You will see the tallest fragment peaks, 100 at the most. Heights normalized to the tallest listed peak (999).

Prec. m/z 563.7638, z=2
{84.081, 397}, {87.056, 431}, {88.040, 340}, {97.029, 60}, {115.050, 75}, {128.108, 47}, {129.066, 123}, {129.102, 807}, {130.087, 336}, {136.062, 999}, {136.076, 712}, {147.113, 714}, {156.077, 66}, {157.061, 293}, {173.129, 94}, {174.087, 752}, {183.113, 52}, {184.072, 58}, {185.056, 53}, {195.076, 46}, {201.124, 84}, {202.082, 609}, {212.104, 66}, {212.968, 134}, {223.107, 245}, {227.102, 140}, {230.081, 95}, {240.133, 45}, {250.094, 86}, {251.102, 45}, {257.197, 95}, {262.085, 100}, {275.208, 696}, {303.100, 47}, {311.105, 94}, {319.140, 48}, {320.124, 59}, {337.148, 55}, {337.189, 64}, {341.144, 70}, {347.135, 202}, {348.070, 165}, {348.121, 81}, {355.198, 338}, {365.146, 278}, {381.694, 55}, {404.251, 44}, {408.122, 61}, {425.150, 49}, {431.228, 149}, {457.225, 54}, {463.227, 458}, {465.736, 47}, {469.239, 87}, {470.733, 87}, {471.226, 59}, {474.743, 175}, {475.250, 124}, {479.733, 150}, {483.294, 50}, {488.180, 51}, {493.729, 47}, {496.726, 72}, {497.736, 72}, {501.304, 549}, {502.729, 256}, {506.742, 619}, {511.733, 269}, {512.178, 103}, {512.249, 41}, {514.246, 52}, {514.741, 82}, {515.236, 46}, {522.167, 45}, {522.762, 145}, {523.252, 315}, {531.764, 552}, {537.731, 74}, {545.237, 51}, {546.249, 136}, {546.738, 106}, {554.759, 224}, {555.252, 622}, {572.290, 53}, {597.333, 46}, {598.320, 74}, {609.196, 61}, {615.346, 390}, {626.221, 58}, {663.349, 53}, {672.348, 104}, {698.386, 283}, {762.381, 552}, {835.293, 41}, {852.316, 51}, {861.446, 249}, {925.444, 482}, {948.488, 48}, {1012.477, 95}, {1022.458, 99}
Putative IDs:
* NSYM(ox)NPEKK, secure
Monoisotopic mass: 1125.5125 Da | Precursor mass error: +0.5 ppm | Intensity explained: 71% | Species: Bos taurus | Precursor neutral mass: 1125.513 Da | Order not shown by the fragments: none
What each peak is: y1-H2O (129.10); a2 (174.09); y1 (147.11); imm(Y) (136.08); y2 (275.21); precursor-NH3^2 (555.25); y8^2 (506.74); b2 (202.08); precursor-CH4SO^2 (531.76); y6 (762.38); y4 (501.30); y7 (925.44); y7^2 (463.23); a1 (87.06); imm(K-NH3) (84.08); y5 (615.35); int(PEK) (355.20); y1-NH3 (130.09); y6-CH4SO (698.39); b3 (365.15); y7-CH4SO (861.45); int(SY-CO) (223.11); precursor-H2O^2 (554.76); b3-H2O (347.14); y8-CH4SO^2 (474.74); y7-CH4SO^2 (431.23); int(PE) (227.10); b4 (512.18); int(M(ox)N) (262.09); y8 (1012.48); y2-H2O (257.20); int(YM(ox)) (311.11); int(NPEK) (469.24); b3-NH3 (348.12); y5-NH3 (598.32); y8-H2O^2 (497.74); int(NPE) (341.14); int(NP) (212.10); int(PEK-H2O) (337.19); b5-NH3 (609.20); b2-H2O (184.07); b5 (626.22); a3 (337.15); y6^2 (381.69); b2-NH3 (185.06); b7 (852.32); int(M(ox)NPE) (488.18); y4-H2O (483.29); int(YM(ox)N) (425.15); y5-H2O (597.33); int(SY) (251.10); y3 (404.25); b7-NH3 (835.29)

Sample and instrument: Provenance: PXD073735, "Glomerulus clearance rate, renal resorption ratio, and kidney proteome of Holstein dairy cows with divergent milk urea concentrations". Sample species: Bos taurus. The sample: strain: German Holstein; material: kidney cortex and medulla; medium: total mixed ration, 15% crude protein. Proteolysis was carried out with trypsin. The data come from Q Exactive HF.